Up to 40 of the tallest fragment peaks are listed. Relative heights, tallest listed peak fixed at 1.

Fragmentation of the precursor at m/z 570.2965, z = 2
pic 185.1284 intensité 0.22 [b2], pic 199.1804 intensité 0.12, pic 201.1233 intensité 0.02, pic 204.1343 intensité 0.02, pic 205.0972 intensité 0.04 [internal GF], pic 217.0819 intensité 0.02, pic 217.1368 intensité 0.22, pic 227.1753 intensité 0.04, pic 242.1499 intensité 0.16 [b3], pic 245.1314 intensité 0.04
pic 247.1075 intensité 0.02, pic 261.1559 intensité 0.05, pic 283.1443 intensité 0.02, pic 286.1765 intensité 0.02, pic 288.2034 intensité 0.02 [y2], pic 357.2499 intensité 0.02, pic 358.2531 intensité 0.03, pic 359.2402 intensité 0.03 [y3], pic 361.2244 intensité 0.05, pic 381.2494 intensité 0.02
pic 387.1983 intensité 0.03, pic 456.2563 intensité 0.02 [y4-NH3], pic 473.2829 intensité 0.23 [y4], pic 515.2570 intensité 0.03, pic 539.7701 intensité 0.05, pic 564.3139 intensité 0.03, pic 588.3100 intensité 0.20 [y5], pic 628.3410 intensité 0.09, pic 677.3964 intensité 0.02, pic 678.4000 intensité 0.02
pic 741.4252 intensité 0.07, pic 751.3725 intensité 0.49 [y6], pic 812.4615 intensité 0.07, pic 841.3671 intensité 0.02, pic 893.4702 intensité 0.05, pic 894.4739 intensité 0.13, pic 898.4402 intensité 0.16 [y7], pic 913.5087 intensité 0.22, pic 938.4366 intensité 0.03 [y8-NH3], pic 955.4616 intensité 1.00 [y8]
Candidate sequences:
1. ALGFYDNALR	0.99
Modifications: none; Calculated monoisotopic mass: 1138.5771 Da; Intensity explained: 63%; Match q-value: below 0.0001; Source protein: Fibrobacter succinogenes major paralogous domain-containing protein (CT0060, Q8KGA8); Observed mass: 1138.578 Da; Residues the ladder does not order: A1-L2, L9-R10
Apparently also in the isolation window: LITAIIQPDR/2 at m/z 570.34, with 227.1753 = b2, 387.1983 = y3, 515.2570 = y4, 628.3410 = y5, 741.4252 = y6, 812.4615 = y7, 913.5087 = y8

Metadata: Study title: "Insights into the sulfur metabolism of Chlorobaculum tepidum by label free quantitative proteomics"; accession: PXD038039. Source organism: Chlorobaculum tepidum TLS. Protease used: trypsin. The method of fragmentation was HCD.